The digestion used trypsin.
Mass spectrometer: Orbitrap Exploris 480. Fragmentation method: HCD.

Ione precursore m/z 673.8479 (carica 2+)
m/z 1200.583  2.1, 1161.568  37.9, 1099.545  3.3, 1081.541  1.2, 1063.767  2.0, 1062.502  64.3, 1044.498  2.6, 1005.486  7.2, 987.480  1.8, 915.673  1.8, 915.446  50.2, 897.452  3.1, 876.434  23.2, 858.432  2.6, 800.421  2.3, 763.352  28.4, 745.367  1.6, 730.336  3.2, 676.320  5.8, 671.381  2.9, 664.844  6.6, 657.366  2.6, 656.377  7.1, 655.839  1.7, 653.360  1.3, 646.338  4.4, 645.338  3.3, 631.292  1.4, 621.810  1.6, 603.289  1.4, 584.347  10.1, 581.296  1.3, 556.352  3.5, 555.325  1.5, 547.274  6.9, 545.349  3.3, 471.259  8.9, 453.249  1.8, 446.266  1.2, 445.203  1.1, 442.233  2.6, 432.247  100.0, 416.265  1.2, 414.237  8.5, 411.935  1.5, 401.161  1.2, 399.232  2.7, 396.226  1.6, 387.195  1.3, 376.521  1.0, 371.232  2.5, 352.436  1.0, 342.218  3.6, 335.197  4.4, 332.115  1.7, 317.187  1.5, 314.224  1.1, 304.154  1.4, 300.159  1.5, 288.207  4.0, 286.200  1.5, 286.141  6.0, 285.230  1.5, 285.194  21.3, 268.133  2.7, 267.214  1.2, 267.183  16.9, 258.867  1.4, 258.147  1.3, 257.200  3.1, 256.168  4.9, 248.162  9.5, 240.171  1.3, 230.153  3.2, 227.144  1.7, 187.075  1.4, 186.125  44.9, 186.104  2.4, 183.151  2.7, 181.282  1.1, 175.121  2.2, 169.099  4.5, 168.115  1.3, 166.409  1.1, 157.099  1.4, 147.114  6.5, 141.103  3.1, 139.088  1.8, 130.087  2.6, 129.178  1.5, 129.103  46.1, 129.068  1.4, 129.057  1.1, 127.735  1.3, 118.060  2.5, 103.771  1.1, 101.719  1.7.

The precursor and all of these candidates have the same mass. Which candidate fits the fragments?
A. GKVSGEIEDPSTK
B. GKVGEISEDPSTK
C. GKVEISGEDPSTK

B; GKVGEISEDPSTK. The number of matched b and y ions is 17 for A, 23 for B and 18 for C.

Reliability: near certain, 99%
Peak assignments: {"129.103": "y1-H2O", "130.087": "y1-NH3", "147.114": "y1", "157.099": "VG internal", "168.115": "b2-H2O", "169.099": "b2-NH3", "186.125": "b2", "230.153": "y2-H2O", "248.162": "y2", "257.200": "a3", "267.183": "b3-H2O", "268.133": "VGE-H2O internal", "285.194": "b3", "286.141": "VGE internal", "300.159": "GEI internal", "317.187": "y3-H2O", "335.197": "y3", "342.218": "b4", "414.237": "y4-H2O", "432.247": "y4", "453.249": "b5-H2O", "471.259": "b5", "547.274": "y5", "556.352": "a6", "581.296": "y11++", "584.347": "b6", "645.338": "y12++", "653.360": "b7-H2O", "664.844": "p-H2O++", "671.381": "b7", "676.320": "y6", "763.352": "y7", "800.421": "b8", "858.432": "y8-H2O", "876.434": "y8", "915.446": "b9", "987.480": "y9-H2O", "1005.486": "y9", "1044.498": "y10-H2O", "1062.502": "y10", "1099.545": "b11", "1161.568": "y11", "1200.583": "b12"}